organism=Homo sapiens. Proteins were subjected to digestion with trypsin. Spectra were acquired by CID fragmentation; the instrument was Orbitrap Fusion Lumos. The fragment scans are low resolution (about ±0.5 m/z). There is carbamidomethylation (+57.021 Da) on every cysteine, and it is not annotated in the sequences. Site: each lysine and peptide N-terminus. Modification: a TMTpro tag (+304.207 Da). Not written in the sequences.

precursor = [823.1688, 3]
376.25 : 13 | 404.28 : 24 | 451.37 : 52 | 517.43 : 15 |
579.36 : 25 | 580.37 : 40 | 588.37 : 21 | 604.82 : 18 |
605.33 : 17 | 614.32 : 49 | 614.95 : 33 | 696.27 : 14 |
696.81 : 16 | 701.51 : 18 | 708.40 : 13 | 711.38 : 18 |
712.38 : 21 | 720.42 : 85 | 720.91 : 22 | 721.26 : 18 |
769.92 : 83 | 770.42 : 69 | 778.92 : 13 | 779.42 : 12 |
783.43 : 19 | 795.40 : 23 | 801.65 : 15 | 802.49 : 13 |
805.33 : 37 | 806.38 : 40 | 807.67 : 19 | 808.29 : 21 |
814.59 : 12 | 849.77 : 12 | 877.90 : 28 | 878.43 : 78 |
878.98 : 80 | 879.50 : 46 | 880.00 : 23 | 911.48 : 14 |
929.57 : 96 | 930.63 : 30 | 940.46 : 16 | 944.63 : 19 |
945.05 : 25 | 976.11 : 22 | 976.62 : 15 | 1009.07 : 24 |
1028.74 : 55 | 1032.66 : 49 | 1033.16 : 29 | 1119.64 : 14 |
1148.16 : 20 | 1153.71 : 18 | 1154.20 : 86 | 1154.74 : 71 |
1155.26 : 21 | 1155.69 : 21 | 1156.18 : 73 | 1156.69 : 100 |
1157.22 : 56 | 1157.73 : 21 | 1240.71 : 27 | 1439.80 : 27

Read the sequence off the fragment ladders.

The precursor has m/z 823.1688 and charge 3+, which gives a neutral mass of 2466.485 Da.

y series, read from the C-terminus, beginning at water plus a proton (19.018):
y1 451.37: +432.35 = K(+304.21)
y2 580.37: +129.00 = E
y3 708.40: +128.03 = Q
y4 795.40: +87.00 = S
y(n) 1439.80: +644.40 = a gap (residues unknown)
Whole peptide (MH+) minus the last y ion: 1027.69 = a gap (residues unknown)

The b series goes from the N-terminus, and its starting value is a proton (1.007):
b1 404.28: +403.27 = V with the terminal +304.21
b2 517.43: +113.15 = L/I
b3 588.37: +70.94 = A
b4 701.51: +113.14 = L/I
b5 814.59: +113.08 = L/I
b6 929.57: +114.98 = D
b7 1028.74: +99.17 = V
b9 1240.71: +211.97 = a gap that could be D + P, or L/I + V

b 1240.71 plus y 795.40 differs from the neutral mass plus two protons by 432.39 = K(+304.21)

Putting the steps together: VLALLDV[211.97]KSQEK. This is not a full sequence. I and L are not distinguished.

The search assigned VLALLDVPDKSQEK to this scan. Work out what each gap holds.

PD accounts for the 211.97 gap (calc. 212.080).
Its calculated mass is 2466.488 Da, and the precursor gives 2466.485.

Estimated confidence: 99%
Annotated peaks: b6 = 929.57 | y7++ = 720.42 | y8++ = 769.92 | b7 = 1028.74 | y1 = 451.37 | y5++ = 614.32 | y13++ = 1032.66 | y2 = 580.37 | b6 isotope = 930.63 | y7 = 1439.80 | b9 = 1240.71 | b12++ = 945.05 | b13++ = 1009.07 | b1 = 404.28 | y4 = 795.40 | y12++ = 976.11 | b3 = 588.37 | b4 = 701.51 | y7-H2O++ = 711.38 | y11++ = 940.46 | b2 = 517.43 | b6-H2O = 911.48 | a1 = 376.25 | y3 = 708.40 | b5 = 814.59